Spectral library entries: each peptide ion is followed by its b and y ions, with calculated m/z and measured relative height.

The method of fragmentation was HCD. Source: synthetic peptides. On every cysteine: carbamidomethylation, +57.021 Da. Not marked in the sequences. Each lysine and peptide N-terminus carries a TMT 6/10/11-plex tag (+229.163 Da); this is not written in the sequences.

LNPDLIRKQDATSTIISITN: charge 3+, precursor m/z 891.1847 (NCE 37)
133.061;39.6 [y1], 234.108;100.0 [y2], 343.254;22.6 [b1], 347.193;3.8 [y3], 457.297;28.3 [b2], 526.327;1.9 [b7^2]
669.377;56.6 [b4], 704.956;3.8 [b8^2], 768.985;9.4 [b9^2], 782.461;5.7 [b5], 826.498;67.9 [b10^2], 862.017;5.7 [b11^2]
895.545;3.8 [b6], 912.541;5.7 [b12^2], 956.057;11.3 [b13^2], 1006.581;52.8 [b14^2], 1063.123;50.9 [b15^2], 1119.665;26.4 [b16^2]
1163.181;18.9 [b17^2]

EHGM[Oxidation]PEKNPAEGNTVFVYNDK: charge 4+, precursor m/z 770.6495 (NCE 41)
248.639;15.0 [b2^2], 277.150;31.0 [b3^2], 350.668;53.0 [b4^2], 359.213;25.0 [b1], 376.276;100.0 [y1], 384.708;3.0 [y4^2]
428.565;4.0 [b7^3], 434.242;3.0 [y5^2], 463.716;6.0 [b6^2], 466.580;53.0 [b8^3], 491.303;46.0 [y2], 496.272;24.0 [b2]
498.931;14.0 [b9^3], 522.610;12.0 [b10^3], 553.293;27.0 [b3], 565.624;19.0 [b11^3], 584.631;6.0 [b12^3], 605.346;79.0 [y3]
622.645;13.0 [b13^3], 642.345;20.0 [b7^2], 699.366;45.0 [b8^2], 700.329;28.0 [b4], 768.409;79.0 [y4], 783.411;13.0 [b10^2]
847.932;11.0 [b11^2], 867.477;27.0 [y5], 876.443;8.0 [b12^2], 933.464;14.0 [b13^2], 983.988;4.0 [b14^2], 1014.546;24.0 [y6]

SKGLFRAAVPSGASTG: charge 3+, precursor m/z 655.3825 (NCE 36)
177.087;100.0 [y2], 264.119;14.8 [y3], 317.202;6.2 [b1], 337.734;2.5 [b2^2], 496.321;19.8 [b5^2], 574.371;11.1 [b6^2]
576.262;14.8 [y7], 609.890;4.9 [b7^2], 645.408;51.9 [b8^2], 694.943;69.1 [b9^2], 743.469;6.2 [b10^2], 786.985;19.8 [b11^2]
815.496;95.1 [b12^2], 851.014;55.6 [b13^2], 894.530;22.2 [b14^2], 1388.878;3.7 [b9]

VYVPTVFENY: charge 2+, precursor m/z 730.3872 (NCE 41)
182.081;6.0 [y1], 296.124;3.0 [y2], 329.239;28.0 [b1], 492.302;75.0 [b2], 591.370;100.0 [b3], 688.423;3.0 [b4]
789.471;39.0 [b5], 888.539;13.0 [b6], 1035.608;1.0 [b7]

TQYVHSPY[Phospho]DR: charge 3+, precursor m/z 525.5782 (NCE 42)
175.119;62.0 [y1], 290.146;6.0 [y2], 315.618;14.0 [y4^2], 331.218;22.0 [b1], 427.663;3.0 [y6^2], 429.737;5.0 [b5^2]
459.276;100.0 [b2], 473.253;4.0 [b6^2], 533.176;7.0 [y3], 622.340;97.0 [b3], 630.228;63.0 [y4], 717.260;54.0 [y5]
721.408;44.0 [b4], 854.319;14.0 [y6]

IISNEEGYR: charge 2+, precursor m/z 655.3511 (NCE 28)
175.119;51.0 [y1], 343.254;94.0 [b1], 395.204;100.0 [y3], 456.338;42.0 [b2], 524.246;80.0 [y4], 543.370;13.0 [b3]
657.413;19.0 [b4], 767.332;5.0 [y6], 786.456;78.0 [b5], 854.364;44.0 [y7], 915.498;91.0 [b6], 967.448;95.0 [y8]
972.520;42.0 [b7], 1135.583;23.0 [b8]